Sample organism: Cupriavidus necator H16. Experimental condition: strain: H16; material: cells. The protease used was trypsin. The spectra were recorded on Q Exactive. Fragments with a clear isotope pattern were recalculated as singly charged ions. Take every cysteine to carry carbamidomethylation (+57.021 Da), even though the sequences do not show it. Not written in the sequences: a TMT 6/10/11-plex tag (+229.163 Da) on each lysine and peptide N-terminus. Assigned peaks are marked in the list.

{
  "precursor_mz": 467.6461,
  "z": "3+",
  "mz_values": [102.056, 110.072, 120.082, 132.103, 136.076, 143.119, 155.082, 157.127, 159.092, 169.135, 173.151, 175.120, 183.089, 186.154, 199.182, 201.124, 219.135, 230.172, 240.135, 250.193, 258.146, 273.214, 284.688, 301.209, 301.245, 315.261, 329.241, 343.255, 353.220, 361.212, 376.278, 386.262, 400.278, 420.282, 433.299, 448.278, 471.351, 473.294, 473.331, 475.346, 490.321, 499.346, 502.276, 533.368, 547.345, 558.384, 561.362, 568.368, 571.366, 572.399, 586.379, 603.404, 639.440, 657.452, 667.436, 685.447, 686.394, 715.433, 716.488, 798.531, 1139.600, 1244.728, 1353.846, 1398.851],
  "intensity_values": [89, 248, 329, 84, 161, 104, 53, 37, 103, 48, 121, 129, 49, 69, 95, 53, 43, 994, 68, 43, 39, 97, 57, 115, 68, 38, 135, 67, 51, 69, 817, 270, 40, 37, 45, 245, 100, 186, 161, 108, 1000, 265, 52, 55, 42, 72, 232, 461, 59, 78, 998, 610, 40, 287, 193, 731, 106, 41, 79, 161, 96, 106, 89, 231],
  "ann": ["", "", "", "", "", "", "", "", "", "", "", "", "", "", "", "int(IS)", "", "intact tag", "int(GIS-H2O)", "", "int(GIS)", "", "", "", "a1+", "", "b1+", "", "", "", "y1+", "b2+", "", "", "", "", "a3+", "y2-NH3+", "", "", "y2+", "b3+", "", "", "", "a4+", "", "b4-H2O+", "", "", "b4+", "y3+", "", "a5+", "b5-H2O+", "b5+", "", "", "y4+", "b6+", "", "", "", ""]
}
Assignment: VGISVILNK
Posterior probability: 0.99
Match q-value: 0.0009; From protein: Response regulator transcription factor (H16_B2087, Q0JZF5); Organism: Cupriavidus necator; Order not shown by the fragments: none